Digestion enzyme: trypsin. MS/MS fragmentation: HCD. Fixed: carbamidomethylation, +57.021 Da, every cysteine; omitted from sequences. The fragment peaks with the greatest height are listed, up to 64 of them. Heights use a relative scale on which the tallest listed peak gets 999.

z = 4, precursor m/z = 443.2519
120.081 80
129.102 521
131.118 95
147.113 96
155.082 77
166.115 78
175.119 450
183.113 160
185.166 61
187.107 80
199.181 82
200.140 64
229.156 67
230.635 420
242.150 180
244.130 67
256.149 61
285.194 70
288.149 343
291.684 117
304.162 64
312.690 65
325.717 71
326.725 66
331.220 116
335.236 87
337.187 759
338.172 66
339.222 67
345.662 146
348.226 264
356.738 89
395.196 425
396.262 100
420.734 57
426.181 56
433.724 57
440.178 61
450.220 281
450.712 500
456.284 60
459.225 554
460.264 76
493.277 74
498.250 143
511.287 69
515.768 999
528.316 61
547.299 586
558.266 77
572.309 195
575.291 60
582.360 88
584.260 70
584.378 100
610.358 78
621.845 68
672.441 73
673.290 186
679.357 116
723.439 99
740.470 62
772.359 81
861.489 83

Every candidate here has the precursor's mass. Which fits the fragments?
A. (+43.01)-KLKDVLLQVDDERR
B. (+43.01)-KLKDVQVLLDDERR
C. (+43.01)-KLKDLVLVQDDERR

Answer: A ((+43.01)-KLKDVLLQVDDERR). The b and y ion matches total 17 for A, 13 for B and 15 for C.

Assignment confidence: secure, 99%
Fragment annotation:
  166.12 y2++
  175.12 y1
  230.64 y3++
  242.15 internal LQ
  244.13 internal KD
  256.15 b4-NH3++
  285.19 b2
  288.15 y4++
  331.22 y2
  345.66 y5++
  395.20 y6++
  396.26 b3-NH3
  450.22 y7-H2O++
  450.71 y7-NH3++
  456.28 internal LKDV
  459.23 y7++
  460.26 y3
  511.29 b4-NH3
  515.77 y8++
  528.32 b4
  558.27 y4-NH3
  572.31 y9++
  575.29 y4
  610.36 b5-NH3
  621.85 y10++
  673.29 y5-NH3
  679.36 y11++
  723.44 b6-NH3
  740.47 b6
  772.36 y6-NH3